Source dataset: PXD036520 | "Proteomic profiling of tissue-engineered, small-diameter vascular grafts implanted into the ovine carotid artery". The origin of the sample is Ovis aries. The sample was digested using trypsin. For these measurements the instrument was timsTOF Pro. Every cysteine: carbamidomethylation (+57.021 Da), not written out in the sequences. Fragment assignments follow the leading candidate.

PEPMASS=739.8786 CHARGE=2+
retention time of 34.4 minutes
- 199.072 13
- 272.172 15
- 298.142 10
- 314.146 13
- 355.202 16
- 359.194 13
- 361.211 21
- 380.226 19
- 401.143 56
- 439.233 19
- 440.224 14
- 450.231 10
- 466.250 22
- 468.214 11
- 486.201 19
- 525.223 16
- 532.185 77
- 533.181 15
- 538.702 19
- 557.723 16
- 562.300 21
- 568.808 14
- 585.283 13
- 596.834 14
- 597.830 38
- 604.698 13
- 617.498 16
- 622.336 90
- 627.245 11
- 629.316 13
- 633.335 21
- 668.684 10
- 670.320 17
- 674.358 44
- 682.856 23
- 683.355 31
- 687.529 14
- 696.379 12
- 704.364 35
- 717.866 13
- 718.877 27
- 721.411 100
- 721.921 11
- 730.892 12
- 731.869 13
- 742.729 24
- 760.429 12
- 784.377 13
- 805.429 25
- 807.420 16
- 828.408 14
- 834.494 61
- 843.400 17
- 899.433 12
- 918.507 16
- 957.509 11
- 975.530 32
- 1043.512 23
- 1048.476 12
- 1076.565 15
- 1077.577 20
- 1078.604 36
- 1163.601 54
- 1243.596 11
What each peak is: b(2)-H2O+ = 199.072, b(3)-H2O+ = 298.142, y(5)+ = 562.300, y(6)+ = 633.335, y(7)+ = 704.364, y(8)+ = 805.429, b(9)-H2O+ = 828.408, b(10)-H2O+ = 899.433, y(9)+ = 918.507, y(10)-H2O+ = 957.509, y(10)+ = 975.530, y(11)+ = 1076.565, y(11)+ 13C = 1077.577, y(12)+ = 1163.601, b(13)-H2O+ = 1243.596
Assignment: DTVSTGLTAAVNMAK - confident
Mods: none
Calculated monoisotopic mass: 1477.7446 Da
Error: -1.3 ppm
Matched intensity: 21%
Bond coverage: 8 of 14
Order not shown by the fragments: D1-V3, V11-K15